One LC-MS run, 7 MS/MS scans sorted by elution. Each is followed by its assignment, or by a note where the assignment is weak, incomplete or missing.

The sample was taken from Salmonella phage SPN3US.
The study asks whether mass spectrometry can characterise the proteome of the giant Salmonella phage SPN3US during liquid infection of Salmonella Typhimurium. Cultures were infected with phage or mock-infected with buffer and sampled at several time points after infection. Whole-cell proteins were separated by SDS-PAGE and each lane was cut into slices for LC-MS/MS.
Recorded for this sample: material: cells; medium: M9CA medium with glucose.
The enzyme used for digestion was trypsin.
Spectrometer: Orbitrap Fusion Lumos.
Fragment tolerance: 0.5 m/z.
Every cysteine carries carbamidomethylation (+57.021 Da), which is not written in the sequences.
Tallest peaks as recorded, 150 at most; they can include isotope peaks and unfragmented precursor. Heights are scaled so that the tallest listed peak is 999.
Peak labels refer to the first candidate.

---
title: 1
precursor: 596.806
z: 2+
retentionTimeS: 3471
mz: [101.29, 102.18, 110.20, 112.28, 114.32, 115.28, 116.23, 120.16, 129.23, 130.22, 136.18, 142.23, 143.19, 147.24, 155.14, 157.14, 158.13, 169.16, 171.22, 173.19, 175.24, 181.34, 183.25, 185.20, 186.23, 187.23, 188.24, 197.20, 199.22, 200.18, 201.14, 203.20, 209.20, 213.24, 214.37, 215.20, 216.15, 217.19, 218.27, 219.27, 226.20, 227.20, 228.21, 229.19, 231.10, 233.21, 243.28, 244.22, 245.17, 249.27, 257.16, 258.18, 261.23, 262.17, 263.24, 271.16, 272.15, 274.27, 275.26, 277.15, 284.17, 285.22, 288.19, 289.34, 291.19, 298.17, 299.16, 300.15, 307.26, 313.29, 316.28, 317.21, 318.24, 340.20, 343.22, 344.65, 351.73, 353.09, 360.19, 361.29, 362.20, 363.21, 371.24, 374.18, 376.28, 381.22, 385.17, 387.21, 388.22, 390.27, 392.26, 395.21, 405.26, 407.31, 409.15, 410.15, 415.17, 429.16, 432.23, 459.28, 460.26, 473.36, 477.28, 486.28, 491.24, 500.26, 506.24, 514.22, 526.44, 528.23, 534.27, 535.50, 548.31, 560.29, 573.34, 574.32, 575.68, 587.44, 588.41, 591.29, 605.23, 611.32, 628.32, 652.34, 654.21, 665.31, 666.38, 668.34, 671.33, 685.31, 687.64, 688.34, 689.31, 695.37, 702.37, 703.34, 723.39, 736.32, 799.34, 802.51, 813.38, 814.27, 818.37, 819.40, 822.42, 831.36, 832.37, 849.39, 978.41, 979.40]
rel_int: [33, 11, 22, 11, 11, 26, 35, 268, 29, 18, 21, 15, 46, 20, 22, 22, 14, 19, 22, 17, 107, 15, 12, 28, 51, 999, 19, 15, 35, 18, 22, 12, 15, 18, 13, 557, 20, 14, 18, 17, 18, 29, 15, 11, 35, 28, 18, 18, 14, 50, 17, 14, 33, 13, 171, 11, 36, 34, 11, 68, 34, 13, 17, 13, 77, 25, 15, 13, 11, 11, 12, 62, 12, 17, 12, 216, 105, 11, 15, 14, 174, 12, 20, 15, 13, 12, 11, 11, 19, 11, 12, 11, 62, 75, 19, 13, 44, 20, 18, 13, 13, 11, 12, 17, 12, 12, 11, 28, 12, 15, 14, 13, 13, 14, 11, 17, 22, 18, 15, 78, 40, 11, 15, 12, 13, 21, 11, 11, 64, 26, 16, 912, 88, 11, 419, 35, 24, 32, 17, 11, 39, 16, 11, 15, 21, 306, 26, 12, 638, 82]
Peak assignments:
mz,ion
187.23,a2
688.34,y6
978.41,y8
215.20,b2
831.36,y7
120.16,imm F
344.65,y6++
362.20,b3
175.24,y1
689.31,y6 13C
979.40,y8 13C
591.29,y5
671.33,y6-NH3
405.26,y3
813.38,y7-H2O
274.27,y2
832.37,y7 13C
157.14,y1-H2O
814.27,y7-H2O 13C
363.21,b3 13C
First choice: TLFE[+14.0157]PGEMVR, moderate; TLFEPGE[+14.0157]MVR, very low
Neutral mass: 1191.597 Da

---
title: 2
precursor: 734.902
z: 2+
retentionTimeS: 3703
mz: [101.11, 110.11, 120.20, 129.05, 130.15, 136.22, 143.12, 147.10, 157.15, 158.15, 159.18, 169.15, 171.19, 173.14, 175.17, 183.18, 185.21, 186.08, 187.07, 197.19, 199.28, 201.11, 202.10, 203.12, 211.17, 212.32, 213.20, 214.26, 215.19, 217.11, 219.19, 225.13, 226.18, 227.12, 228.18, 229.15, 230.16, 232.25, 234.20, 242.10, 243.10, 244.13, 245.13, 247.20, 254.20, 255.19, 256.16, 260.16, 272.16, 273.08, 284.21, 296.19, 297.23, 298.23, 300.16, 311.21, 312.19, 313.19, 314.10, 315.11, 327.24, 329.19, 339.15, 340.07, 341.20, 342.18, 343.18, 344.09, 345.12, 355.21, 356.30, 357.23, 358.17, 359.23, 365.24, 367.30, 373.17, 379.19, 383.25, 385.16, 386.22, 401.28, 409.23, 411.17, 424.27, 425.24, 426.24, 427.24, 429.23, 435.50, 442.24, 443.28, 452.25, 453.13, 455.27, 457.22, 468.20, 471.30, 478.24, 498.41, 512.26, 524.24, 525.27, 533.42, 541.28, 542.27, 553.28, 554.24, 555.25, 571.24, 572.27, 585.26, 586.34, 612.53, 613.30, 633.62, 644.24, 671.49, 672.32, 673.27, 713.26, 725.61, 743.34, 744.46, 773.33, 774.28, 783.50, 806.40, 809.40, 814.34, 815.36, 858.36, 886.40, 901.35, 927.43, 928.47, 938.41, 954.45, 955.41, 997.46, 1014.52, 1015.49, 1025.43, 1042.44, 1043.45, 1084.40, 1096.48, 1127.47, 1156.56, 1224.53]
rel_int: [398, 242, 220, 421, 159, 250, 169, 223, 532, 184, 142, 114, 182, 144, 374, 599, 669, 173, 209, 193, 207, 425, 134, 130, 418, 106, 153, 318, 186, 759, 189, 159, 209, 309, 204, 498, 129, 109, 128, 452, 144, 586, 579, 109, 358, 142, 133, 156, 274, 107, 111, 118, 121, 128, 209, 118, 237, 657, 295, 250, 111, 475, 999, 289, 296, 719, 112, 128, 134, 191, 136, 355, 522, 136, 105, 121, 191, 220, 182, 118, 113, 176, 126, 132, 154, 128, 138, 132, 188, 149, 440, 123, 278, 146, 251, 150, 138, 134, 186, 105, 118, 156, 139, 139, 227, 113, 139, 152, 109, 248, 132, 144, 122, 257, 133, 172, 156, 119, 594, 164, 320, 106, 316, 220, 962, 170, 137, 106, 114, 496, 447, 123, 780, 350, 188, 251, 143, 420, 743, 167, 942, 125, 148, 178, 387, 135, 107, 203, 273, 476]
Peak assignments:
mz,ion
185.21,b2
313.19,b3
244.13,y2
157.15,a2
358.17,y3
815.36,y8
129.05,y1-H2O
1043.45,y10
341.20,y3-NH3
1156.56,y11
928.47,y9
541.28,b5
147.10,y1
226.18,y2-H2O
524.24,b5-NH3
426.24,b4
359.23,y3 13C
471.30,y4
409.23,b4-NH3
296.19,b3-NH3
First choice: ALQLDIAASN[+0.9840]INPK, very low
Neutral mass: 1467.789 Da

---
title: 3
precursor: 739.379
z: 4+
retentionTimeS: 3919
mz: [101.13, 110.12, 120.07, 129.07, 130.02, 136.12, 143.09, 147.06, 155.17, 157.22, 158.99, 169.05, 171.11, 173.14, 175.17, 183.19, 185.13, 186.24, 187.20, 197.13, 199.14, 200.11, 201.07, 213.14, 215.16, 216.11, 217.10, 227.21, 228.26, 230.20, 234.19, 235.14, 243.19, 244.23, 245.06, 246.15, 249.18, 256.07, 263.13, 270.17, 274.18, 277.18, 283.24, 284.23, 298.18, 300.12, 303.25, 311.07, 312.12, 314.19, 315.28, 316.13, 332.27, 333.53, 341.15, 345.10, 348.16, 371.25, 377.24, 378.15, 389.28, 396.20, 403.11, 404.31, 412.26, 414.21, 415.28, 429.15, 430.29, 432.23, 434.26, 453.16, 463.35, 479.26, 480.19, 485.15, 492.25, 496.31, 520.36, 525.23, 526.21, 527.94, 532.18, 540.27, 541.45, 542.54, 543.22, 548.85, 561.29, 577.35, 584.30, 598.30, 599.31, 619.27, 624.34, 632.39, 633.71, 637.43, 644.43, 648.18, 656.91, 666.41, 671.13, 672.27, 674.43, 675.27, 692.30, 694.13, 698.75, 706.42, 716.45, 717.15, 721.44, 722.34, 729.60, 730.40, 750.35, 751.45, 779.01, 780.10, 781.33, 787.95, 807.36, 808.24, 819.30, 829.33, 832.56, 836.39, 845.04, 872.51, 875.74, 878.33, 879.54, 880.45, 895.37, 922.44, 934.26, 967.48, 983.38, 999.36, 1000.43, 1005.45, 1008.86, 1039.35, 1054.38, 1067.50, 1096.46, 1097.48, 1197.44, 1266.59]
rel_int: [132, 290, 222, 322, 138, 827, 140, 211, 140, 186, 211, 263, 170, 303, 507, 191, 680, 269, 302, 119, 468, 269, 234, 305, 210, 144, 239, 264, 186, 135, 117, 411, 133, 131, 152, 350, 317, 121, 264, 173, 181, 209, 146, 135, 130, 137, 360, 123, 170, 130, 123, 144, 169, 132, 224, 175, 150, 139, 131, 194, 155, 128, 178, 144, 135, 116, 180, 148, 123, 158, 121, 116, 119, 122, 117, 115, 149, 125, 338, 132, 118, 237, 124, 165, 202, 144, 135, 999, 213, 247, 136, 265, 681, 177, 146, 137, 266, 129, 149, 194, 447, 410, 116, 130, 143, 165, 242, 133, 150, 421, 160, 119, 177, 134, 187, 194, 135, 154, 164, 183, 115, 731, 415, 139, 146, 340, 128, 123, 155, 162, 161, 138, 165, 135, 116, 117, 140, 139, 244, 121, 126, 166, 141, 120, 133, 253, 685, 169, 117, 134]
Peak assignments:
mz,ion
548.85,y9++
136.12,imm Y
787.95,y13++
1096.46,y9
599.31,y10++
185.13,a2
175.17,y1
656.91,y11++
706.42,y12++
807.36,b8
303.25,y2
829.33,y6
520.36,b5
213.14,b2
110.12,imm H
1067.50,b10
692.30,y5
561.29,y4
270.17,b3
1097.48,y9 13C
432.23,y3
808.24,b8 13C
750.35,b7
1266.59,b12
999.36,y8
1197.44,y10 or b22++
First choice: IVGIHTEGPYQAIYVDTPGLHMEEKR with an M+1 precursor, very high
Neutral mass: 2953.487 Da (M+1 peak)
Residues the ladder does not order: I1-V2, I4-H5, T6-E7, P9-Y10, Q11-A12, G19-L20

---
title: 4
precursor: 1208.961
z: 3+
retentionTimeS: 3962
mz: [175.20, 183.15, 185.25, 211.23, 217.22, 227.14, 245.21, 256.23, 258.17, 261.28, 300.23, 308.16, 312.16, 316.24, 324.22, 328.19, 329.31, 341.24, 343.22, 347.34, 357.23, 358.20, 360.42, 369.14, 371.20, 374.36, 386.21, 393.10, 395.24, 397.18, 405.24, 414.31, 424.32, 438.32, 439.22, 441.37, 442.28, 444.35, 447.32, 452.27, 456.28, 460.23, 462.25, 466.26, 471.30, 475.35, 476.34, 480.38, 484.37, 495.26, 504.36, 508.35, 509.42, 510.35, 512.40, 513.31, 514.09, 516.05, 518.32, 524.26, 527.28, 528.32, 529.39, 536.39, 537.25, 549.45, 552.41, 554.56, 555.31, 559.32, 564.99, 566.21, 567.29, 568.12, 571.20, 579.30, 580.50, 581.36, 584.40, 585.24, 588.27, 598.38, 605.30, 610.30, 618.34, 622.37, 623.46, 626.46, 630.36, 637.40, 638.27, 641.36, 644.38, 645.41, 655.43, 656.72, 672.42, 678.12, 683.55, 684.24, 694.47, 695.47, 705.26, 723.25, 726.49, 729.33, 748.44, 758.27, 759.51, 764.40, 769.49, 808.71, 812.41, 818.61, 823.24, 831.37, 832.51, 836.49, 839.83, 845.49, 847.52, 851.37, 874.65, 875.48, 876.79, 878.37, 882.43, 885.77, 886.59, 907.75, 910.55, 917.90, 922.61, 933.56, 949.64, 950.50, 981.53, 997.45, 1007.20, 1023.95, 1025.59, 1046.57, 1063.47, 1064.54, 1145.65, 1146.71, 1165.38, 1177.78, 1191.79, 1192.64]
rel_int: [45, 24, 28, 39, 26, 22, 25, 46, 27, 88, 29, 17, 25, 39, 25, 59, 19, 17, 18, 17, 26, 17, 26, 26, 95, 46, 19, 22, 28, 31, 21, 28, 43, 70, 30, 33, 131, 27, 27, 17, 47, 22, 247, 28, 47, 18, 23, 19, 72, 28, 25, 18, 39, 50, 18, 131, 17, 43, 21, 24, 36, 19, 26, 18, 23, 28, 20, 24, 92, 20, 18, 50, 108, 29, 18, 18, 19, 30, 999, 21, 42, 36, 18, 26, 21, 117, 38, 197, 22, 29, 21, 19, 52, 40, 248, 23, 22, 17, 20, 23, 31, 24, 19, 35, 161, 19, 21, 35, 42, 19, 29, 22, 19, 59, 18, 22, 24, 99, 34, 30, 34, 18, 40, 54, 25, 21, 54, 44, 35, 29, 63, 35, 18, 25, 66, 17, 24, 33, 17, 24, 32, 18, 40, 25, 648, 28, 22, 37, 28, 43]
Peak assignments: -
First choice: no peptide assigned
Neutral mass: 3623.861 Da

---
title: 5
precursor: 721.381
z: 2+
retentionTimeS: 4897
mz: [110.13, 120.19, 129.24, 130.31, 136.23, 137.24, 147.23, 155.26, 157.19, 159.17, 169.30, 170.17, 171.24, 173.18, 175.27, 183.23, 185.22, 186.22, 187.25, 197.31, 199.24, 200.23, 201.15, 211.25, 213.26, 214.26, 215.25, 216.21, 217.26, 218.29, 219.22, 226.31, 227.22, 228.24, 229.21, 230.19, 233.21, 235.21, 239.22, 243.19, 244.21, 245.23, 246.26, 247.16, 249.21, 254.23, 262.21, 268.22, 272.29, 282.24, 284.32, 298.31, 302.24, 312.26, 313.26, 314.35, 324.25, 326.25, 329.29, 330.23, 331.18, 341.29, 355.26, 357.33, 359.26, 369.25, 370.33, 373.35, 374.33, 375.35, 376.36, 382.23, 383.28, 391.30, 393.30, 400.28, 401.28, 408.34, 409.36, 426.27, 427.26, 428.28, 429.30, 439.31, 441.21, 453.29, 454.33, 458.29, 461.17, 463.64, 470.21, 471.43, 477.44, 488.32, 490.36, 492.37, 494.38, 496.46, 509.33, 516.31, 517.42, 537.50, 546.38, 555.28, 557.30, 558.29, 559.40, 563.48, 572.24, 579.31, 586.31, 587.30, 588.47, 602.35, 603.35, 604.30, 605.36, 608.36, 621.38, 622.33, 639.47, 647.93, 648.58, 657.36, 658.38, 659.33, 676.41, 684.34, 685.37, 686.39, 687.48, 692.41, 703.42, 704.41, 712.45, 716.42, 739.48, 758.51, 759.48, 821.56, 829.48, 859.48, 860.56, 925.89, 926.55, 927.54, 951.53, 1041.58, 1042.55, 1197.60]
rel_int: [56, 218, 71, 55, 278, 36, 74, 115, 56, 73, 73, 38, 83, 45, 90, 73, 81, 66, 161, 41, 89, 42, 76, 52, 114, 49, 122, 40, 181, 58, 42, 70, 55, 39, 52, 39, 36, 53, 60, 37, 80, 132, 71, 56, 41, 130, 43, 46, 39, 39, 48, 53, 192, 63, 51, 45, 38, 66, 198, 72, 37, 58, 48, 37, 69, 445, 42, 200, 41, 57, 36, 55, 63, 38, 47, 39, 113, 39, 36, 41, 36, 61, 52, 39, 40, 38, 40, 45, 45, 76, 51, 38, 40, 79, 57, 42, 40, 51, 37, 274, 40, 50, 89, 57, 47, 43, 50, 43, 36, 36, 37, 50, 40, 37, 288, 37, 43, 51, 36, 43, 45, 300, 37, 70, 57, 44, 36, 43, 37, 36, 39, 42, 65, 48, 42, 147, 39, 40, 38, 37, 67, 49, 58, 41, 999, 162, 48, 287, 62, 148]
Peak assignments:
mz,ion
926.55,y8
647.93,y12++
603.35,y5
1041.58,y9
516.31,b5
373.35,a4
302.24,b3
217.26,a2
927.54,y8 13C
1197.60,y11
716.42,y6
245.23,b2
401.28,b4
175.27,y1
546.38,y4
488.32,a5
829.48,y7
383.28,b4-H2O
1042.55,y9 13C
157.19,y1-H2O
517.42,b5 13C
604.30,y5 13C
586.31,y5-NH3
821.56,b8-H2O
First choice: FPGVDPLLGPE[+14.0157]MR, high
Neutral mass: 1440.747 Da
Residues the ladder does not order: P10-M12

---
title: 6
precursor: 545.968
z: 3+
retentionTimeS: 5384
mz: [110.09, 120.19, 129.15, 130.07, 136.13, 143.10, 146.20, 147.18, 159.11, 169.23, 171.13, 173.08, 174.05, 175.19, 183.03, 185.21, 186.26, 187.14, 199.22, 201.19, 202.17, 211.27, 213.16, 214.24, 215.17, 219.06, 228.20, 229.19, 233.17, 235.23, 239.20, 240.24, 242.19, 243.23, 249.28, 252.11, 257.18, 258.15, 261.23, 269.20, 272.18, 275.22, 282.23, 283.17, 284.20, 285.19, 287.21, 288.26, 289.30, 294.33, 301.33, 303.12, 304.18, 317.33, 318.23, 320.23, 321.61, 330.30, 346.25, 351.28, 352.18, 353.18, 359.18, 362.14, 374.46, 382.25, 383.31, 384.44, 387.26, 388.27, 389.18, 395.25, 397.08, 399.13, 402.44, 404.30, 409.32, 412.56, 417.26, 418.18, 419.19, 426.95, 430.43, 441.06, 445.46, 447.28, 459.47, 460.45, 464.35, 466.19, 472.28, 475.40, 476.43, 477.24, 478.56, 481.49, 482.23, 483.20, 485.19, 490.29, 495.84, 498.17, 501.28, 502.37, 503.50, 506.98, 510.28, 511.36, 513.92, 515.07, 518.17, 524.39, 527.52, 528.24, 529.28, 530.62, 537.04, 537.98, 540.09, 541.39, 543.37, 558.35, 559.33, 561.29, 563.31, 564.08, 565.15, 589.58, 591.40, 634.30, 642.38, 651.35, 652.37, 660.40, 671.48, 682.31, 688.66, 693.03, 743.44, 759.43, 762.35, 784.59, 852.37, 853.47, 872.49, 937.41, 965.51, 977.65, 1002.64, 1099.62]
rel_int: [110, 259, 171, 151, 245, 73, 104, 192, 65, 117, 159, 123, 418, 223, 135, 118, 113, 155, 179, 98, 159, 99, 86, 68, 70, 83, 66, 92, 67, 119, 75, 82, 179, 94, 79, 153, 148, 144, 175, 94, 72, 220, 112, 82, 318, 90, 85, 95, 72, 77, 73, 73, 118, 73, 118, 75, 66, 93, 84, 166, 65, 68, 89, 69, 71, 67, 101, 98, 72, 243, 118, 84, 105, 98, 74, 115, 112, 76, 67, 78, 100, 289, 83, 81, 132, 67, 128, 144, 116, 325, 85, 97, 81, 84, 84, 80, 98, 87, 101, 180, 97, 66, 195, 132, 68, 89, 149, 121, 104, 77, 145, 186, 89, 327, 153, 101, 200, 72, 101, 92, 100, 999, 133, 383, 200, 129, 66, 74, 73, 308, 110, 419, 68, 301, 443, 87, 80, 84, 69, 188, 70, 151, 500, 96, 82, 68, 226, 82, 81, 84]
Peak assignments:
mz,ion
558.35,y5
852.37,b7
671.48,y6
466.19,b4
634.30,b6
426.95,b7++
388.27,y3
965.51,b8
275.22,y2
563.31,b5
501.28,y4
147.18,y1
129.15,y1-H2O
351.28,b3
252.11,b2
784.59,y7
257.18,y2-H2O
559.33,y5 13C
282.23,b5++
110.09,imm H
853.47,b7 13C
541.39,y5-NH3
693.03,y12++
1002.64,y8
First choice: NHVDPAW[+31.9898]LIGLLQK, high
Neutral mass: 1634.882 Da
Residues the ladder does not order: N1-H2

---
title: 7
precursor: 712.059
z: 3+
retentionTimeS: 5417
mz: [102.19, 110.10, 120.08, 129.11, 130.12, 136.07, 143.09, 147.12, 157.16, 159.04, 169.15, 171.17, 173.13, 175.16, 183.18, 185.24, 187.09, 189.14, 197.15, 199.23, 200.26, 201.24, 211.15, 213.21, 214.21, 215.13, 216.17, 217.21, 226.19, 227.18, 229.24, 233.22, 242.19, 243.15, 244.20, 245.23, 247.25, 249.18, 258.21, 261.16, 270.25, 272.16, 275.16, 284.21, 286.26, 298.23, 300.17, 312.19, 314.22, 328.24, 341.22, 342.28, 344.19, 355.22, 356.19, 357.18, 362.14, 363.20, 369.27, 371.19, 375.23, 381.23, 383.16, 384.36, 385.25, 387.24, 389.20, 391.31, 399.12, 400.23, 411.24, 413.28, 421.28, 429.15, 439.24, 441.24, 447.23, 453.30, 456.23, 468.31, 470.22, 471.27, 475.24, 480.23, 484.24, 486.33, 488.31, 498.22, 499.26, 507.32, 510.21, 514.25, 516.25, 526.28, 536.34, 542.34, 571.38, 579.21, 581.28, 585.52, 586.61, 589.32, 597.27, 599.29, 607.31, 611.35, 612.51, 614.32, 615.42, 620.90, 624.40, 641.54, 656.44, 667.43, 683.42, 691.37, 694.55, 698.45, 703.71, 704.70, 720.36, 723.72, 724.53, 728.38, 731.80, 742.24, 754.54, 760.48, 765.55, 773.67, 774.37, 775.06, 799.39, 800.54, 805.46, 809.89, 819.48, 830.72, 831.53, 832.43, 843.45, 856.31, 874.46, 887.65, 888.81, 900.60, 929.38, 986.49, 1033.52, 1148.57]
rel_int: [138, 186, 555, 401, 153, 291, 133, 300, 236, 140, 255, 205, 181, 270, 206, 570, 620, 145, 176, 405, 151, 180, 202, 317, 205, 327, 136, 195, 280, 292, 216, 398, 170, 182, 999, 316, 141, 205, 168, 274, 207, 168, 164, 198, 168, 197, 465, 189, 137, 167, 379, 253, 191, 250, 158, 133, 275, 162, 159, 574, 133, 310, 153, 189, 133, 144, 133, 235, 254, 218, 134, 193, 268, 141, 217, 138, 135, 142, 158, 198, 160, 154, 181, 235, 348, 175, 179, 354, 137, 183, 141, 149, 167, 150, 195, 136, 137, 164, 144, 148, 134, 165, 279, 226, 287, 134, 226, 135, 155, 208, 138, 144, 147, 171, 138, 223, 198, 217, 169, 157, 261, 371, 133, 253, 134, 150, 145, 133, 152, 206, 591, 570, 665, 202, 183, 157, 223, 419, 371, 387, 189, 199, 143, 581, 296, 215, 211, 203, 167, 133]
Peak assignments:
mz,ion
244.20,y2
187.09,a2
774.37,y14++
120.08,imm F
830.72,y15++
129.11,y1-H2O
723.72,y13++
215.13,b2
147.12,y1
362.14,b3
391.31,y3
475.24,b4
First choice: LTM[+15.9949]LLTGTDNIRDVIAFPK, high
Neutral mass: 2133.155 Da
Residues the ladder does not order: L1-T2, G7-A16